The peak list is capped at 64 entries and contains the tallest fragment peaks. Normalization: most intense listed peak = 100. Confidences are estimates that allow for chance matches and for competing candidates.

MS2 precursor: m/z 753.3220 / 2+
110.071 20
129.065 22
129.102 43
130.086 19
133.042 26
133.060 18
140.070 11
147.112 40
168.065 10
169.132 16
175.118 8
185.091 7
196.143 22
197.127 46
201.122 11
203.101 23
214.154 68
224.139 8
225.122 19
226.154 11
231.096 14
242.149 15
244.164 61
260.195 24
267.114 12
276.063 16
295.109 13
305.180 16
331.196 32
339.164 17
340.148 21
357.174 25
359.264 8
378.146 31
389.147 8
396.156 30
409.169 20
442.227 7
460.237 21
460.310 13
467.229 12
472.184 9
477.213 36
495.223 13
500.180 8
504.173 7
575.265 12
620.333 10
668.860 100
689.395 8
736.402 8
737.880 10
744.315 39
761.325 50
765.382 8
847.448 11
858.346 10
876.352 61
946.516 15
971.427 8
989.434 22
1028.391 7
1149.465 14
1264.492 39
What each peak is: {"147.112": "y1", "244.164": "y2", "331.196": "y3", "460.237": "y4", "575.265": "y5", "761.325": "y7", "876.352": "y8", "989.434": "y9", "495.223": "y9 2+", "1149.465": "y10", "1264.492": "y11", "242.149": "b2", "357.174": "b3", "129.102": "y1-H2O", "130.086": "y1-NH3", "226.154": "y2-H2O", "442.227": "y4-H2O", "858.346": "y8-H2O", "971.427": "y9-H2O", "224.139": "b2-H2O", "225.122": "b2-NH3", "339.164": "b3-H2O", "340.148": "b3-NH3", "500.180": "b4-NH3", "1028.391": "b9-H2O", "214.154": "a2", "744.315": "prec-H2O 2+", "185.091": "int. SP", "276.063": "int. DC(cam)", "389.147": "int. IDC(cam)", "504.173": "int. DC(cam)LD", "133.042": "immonium C(cam)"}
Best candidate: QIDC(cam)LDGEDESPK
Confidence: 99%
Modifications: carbamidomethylation on C4
Calculated monoisotopic mass: 1504.6352 Da
Mass error: -3.8 ppm
Backbone bonds with an ion: 10 of 12
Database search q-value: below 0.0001
Source protein: trypsin (LOC115589972, A0A671UGD5)
Location: 419-431
Stretches of unproven order: Q1-I2, G7-E8

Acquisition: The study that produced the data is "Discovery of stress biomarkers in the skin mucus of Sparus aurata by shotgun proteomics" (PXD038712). The sample is from Sparus aurata. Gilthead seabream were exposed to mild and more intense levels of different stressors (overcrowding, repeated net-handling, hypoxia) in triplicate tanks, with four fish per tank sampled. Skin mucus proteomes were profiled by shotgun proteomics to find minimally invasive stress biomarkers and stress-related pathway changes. Sample conditions: material: skin mucus; treatment: hypoxia. Digestion: trypsin. Instrument: Q Exactive.